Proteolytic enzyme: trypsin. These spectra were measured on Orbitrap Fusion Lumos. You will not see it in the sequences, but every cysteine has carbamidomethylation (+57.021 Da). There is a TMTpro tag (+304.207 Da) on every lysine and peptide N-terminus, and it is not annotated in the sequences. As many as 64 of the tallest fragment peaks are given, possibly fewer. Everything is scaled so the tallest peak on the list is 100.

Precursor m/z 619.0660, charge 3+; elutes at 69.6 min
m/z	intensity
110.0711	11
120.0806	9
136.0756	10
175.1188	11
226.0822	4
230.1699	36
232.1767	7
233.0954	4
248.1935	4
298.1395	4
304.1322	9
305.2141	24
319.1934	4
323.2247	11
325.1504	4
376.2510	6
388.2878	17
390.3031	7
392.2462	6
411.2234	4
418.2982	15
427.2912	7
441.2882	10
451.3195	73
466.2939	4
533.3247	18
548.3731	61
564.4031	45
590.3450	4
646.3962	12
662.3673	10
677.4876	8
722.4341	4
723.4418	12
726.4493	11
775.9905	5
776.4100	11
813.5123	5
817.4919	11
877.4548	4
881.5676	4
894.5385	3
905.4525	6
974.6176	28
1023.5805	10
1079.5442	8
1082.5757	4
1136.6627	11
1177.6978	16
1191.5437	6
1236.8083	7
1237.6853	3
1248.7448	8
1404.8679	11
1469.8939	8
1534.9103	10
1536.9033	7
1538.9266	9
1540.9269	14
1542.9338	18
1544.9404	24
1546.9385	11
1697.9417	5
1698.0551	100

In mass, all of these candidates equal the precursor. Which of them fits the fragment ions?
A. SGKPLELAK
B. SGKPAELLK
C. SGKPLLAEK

Answer: B
Compare the matched b and y ions: 6 for A, 9 for B and 6 for C.

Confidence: 99%
Marked peaks:
| m/z | ion |
|---|---|
| 298.1395 | internal PAE |
| 305.2141 | cleaved tag |
| 392.2462 | b1 |
| 411.2234 | internal PAEL |
| 441.2882 | b3(2+) |
| 451.3195 | y1 |
| 564.4031 | y2 |
| 646.3962 | b7(2+) |
| 677.4876 | y3 |
| 881.5676 | b3 |
| 974.6176 | y6 |
| 1404.8679 | b8 |